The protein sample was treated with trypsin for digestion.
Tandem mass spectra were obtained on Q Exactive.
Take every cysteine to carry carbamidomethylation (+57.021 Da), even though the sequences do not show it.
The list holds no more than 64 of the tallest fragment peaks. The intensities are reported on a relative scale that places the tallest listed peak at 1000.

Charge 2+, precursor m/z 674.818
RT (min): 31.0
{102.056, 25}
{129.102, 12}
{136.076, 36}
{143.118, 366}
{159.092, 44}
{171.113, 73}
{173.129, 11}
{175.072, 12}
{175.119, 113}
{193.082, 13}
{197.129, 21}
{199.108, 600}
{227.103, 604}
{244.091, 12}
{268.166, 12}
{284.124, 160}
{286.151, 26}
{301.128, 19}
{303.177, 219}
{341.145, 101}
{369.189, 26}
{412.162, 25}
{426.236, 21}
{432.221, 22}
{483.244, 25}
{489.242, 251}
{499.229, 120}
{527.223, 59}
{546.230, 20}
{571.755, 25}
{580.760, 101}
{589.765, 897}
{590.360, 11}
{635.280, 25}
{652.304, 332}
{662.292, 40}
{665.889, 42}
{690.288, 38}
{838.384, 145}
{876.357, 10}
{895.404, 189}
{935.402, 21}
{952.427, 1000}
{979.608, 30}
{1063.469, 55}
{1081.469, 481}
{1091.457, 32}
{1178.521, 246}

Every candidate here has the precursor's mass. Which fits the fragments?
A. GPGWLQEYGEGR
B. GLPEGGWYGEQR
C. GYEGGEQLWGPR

Selected: B, GLPEGGWYGEQR.

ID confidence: 0.99
Assignments: y1 at 175.119 | y2 at 303.177 | y3 at 432.221 | y4 at 489.242 | y5 at 652.304 | y6 at 838.384 | y7 at 895.404 | y8 at 952.427 | y9 at 1081.469 | y10 at 1178.521 | y10^2+ at 589.765 | b2 at 171.113 | b3 at 268.166 | y2-NH3 at 286.151 | y5-NH3 at 635.280 | y8-NH3 at 935.402 | y9-H2O at 1063.469 | y10-H2O^2+ at 580.760 | a2 at 143.118 | internal PE-CO at 199.108 | internal PE at 227.103 | internal EGG at 244.091 | internal PEG at 284.124 | internal GGW at 301.128 | internal PEGG at 341.145 | internal PEGGW at 527.223 | internal PEGGWY at 690.288 | imm E at 102.056 | imm Y at 136.076 | imm W at 159.092